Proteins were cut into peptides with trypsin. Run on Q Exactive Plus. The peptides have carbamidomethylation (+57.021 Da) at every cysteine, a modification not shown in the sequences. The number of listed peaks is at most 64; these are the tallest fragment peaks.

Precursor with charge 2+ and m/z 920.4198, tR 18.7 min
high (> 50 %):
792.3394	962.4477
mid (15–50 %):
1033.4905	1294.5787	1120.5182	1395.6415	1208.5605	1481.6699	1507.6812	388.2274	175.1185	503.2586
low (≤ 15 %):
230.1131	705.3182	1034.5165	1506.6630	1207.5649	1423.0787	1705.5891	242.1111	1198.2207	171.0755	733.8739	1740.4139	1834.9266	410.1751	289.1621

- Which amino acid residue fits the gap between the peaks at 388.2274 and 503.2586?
  A residue mass of 115.0269, that of aspartate (D), matches the observed gap of 115.0312.

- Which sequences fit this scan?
  STQQTSSSAGISSDDVNR
Match confidence: confident, 99%

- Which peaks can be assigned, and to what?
  792.34,y7
962.45,y9
1033.49,y10
1294.58,y13
1120.52,y11
1395.64,y14
388.23,y3
175.12,y1
503.26,y4
230.11,internal TQ
705.32,y6
1506.66,y15-NH3
1207.56,y12
171.08,b2-H2O
289.16,y2

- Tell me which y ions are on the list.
  y1, y2, y3, y4, y6, y7, y9, y10, y11, y12, y13 and y14.

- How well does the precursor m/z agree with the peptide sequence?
  The calculated value is m/z 920.4194, and the resulting error is +0.4 ppm.

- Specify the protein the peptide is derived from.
  Uncharacterized protein (PHATRDRAFT_48568, B7G7Q0), residues 269 to 286.

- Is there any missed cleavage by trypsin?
  No, none.